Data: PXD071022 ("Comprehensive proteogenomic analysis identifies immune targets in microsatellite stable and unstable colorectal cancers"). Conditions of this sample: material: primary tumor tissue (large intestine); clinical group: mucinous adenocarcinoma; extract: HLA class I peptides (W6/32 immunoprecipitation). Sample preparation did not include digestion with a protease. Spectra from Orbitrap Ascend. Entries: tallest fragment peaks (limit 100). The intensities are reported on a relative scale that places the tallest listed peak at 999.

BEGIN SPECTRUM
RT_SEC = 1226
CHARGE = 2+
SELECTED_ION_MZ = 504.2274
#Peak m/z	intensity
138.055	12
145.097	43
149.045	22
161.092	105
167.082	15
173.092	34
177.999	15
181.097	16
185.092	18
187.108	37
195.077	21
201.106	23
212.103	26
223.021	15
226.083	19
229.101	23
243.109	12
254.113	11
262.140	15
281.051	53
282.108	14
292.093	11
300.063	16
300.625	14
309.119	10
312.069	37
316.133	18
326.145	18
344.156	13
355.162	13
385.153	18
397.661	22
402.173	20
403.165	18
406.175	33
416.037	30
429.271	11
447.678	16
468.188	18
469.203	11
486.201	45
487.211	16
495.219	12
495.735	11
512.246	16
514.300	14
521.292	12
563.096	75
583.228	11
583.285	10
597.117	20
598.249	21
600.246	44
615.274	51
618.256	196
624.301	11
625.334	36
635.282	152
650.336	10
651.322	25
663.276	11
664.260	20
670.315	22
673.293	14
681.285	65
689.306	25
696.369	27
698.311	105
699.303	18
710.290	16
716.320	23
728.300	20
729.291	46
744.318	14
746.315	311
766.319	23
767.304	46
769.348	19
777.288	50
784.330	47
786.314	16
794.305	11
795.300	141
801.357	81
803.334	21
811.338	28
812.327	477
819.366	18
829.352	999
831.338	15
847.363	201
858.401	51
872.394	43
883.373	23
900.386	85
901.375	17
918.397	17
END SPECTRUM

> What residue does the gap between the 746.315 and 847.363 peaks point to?
Gap of 101.048 observed, consistent with residue mass 101.048 for threonine (T).

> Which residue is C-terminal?
Alanine (A).

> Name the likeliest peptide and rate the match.
MPSSTNQTAA, confident

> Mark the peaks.
145.097: int(TA-CO), 161.092: y2, 167.082: int(PS-H2O), 173.092: int(TA), 185.092: int(PS), 201.106: a2, 229.101: b2, 243.109: int(NQ), 262.140: y3, 316.133: b3, 326.145: int(TNQ-H2O), 344.156: int(TNQ), 385.153: b4-H2O, 403.165: b4, 486.201: b5-H2O, 487.211: y5-NH3, 495.219: p-H2O^2, 600.246: b6-H2O, 615.274: int(PSSTNQ), 618.256: b6, 728.300: b7-H2O, 729.291: b7-NH3, 746.315: b7, 819.366: a8, 829.352: b8-H2O, 847.363: b8, 858.401: y9-H2O, 900.386: b9-H2O, 901.375: b9-NH3, 918.397: b9

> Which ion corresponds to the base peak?
Assignment for m/z 829.352: b8-H2O, i.e. the first 8 residues (MPSSTNQT), charge 1+ after loss of water.

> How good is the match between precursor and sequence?
The calculated m/z equals 504.2268; accordingly, the error equals +1.3 ppm.

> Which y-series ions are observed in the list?
y2 and y3.

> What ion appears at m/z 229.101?
m/z 229.101 is b2: the first 2 residues (MP), charge 1+.